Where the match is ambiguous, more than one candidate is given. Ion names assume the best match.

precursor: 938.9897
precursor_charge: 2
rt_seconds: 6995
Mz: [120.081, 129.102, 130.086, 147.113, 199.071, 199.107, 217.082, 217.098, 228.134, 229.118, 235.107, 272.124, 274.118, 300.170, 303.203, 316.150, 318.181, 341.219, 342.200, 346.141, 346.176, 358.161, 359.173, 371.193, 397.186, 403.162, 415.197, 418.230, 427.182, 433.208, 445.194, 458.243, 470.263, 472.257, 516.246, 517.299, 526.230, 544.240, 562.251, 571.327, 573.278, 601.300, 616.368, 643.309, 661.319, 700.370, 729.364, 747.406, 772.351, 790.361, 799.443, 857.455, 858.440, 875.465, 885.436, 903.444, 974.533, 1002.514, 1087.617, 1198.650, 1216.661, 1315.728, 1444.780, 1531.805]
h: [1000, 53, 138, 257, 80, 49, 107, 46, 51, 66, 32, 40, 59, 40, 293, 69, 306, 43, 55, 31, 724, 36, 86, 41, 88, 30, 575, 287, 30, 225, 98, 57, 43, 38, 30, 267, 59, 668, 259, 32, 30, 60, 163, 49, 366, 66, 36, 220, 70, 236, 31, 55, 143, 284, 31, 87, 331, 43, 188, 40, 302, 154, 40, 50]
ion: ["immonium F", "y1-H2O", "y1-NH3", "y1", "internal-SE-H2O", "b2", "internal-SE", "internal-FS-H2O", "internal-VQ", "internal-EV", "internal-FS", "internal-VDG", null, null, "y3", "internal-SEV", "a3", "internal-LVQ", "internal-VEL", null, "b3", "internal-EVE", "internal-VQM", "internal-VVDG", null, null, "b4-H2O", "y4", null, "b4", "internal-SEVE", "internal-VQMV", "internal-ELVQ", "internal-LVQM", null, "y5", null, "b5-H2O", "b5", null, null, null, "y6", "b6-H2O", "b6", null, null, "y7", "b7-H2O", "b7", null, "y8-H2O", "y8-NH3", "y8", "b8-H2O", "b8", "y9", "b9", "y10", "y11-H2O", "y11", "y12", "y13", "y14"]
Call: [+27.9949]-LGFSEVELVQMVVDGVK [very likely]
PTMs: formylation on the N-terminus
Calculated mass: 1875.9652 Da
Backbone bonds with an ion: 14 of 16
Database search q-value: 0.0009
Species: Homo sapiens
Precursor neutral mass: 1875.965 Da

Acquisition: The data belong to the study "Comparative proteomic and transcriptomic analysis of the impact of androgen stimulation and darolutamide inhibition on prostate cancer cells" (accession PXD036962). Species of origin: Homo sapiens. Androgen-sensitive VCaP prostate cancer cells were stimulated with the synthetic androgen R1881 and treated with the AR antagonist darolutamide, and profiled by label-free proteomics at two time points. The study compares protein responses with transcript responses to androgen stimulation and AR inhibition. Sample conditions: strain: VCaP; material: prostate cancer cell line. The digest was prepared with trypsin. MS instrument: Q Exactive Plus | fragmentation: HCD.